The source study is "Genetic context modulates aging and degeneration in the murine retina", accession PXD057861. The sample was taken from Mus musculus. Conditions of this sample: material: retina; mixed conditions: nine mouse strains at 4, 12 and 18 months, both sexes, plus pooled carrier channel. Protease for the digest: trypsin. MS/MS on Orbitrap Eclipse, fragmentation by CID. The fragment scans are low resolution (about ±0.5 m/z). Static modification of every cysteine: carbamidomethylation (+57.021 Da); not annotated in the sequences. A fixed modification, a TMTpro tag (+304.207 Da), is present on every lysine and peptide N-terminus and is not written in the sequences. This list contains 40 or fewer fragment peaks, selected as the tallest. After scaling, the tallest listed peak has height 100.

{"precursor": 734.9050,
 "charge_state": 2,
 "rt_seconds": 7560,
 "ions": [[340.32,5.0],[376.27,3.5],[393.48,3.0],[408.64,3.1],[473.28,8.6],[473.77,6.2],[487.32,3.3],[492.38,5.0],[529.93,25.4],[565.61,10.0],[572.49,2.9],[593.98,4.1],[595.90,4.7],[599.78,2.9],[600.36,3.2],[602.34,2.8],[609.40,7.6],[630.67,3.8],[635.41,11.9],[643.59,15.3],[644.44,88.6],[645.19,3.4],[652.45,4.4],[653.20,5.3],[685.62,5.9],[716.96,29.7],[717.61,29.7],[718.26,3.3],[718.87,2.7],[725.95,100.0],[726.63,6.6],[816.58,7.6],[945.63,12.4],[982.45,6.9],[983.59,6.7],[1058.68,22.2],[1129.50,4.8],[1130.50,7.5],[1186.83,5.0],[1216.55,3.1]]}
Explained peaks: 572.49 (b3), 635.41 (y5-18), 685.62 (b4), 725.95 (parent-18^2), 816.58 (b5), 945.63 (b6), 1058.68 (b7), 1186.83 (b8)
Candidate peptides:
1. GPILMELQTY, confident
Mods: only the fixed ones | Calculated monoisotopic mass: 1467.7968 Da | Mass error: -0.9 ppm | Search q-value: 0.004 | Observed mass: 1467.795 Da | Termini: one end was not made by the enzyme | Stretches of unproven order: G1-I3, T9-Y10